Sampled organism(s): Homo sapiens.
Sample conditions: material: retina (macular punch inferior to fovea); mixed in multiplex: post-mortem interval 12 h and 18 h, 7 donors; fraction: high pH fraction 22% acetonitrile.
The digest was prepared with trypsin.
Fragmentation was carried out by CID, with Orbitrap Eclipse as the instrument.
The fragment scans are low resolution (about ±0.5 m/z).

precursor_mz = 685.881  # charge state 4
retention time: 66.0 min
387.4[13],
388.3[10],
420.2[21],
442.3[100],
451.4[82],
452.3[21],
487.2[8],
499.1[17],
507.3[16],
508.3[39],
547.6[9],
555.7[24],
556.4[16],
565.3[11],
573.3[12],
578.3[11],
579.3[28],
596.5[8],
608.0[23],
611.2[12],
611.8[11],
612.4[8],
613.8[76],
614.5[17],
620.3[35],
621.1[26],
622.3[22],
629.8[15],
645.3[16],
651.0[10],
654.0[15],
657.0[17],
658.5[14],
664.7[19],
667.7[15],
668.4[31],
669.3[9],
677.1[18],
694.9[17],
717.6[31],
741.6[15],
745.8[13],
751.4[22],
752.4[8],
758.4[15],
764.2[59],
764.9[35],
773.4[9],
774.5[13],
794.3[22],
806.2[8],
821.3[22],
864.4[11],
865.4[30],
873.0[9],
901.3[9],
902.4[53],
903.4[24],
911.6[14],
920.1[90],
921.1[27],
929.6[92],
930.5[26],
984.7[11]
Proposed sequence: [+304.2071]-DPQQEPMEEIENLK[+304.2071]K[+304.2071] (0.99)
Modified residues: a TMTpro tag on the N-terminus, a TMTpro tag on K14 and a TMTpro tag on K15 | Formula: C101[13C]21H201N23[15N]6O38S | Monoisotopic mass: 2739.4935 Da | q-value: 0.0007 | From protein: Pericentriolar material 1 protein (PCM1, Q15154) | Taxon: Homo sapiens | Stretches of unproven order: P2-Q3, P6-M7, E11-N12
Fragment matches: 451.4 = y1 +K[+304.2071], 442.3 = y2^2 +K[+304.2071], 741.6 = y7^2, 806.2 = y8^2 +E, 920.1 = y10^2 +PM, 613.8 = y10^3, 984.7 = y11^2 +E, 420.2 = b1 +[+304.2071]-D, 645.3 = b3 +PQ, 773.4 = b4 +Q, 902.4 = b5 +E, 694.9 = b9^2, 751.4 = b10^2 +I, 873.0 = b12^2 +EN, 929.6 = b13^2 +L, 452.3 = y1 isotope, 903.4 = b5 isotope